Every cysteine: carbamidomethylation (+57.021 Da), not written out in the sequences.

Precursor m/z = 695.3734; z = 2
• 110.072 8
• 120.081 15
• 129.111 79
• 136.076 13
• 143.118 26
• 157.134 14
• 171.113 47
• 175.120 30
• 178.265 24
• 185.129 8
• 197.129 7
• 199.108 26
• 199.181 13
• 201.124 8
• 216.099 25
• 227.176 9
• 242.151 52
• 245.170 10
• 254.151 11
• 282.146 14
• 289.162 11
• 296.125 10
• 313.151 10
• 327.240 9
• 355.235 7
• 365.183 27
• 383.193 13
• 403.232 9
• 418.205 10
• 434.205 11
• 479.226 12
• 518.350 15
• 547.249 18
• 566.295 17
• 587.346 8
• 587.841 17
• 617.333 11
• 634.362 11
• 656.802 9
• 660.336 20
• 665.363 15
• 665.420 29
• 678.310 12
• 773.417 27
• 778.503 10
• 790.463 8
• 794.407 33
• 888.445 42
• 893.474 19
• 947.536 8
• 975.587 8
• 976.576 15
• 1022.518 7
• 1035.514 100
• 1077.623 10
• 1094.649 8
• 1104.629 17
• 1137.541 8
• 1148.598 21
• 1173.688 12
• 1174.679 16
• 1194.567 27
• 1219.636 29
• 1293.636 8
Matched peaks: imm F 120.08 | a2 143.12 | int. AI-CO 157.13 | b2 171.11 | y1 175.12 | int. AI 185.13 | int. LI-CO 199.18 | int. LI 227.18 | b3 242.15 | y2 289.16 | a4 327.24 | b4 355.24 | y3 418.21 | y4 547.25 | y9-NH3(2+) 566.30 | b6 617.33 | y5 660.34 | y6 773.42 | y7 888.45 | y8 1035.51 | y9 1148.60 | y10 1219.64
Match: AVAIFDLIEENR (0.99)
Modified residues: none
Molecular formula: C62H100N16O20
Calculated monoisotopic mass: 1388.7300 Da
Mass error: +1.6 ppm
Intensity explained: 45%
Bonds covered: 10 of 11
Protein's organism: Rhizobium etli
Observed mass: 1388.732 Da
Residues the ladder does not order: A1-V2

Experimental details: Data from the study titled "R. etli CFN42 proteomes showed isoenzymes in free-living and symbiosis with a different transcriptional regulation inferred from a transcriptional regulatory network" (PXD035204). Sample species: Rhizobium etli CFN 42. Sample conditions: strain: CFN42; material: free-living cells; setting: free-living culture; time: 6 h growth; medium: minimal medium with ammonium chloride and succinate. enzyme=trypsin. Fragmentation: HCD; instrument: LTQ.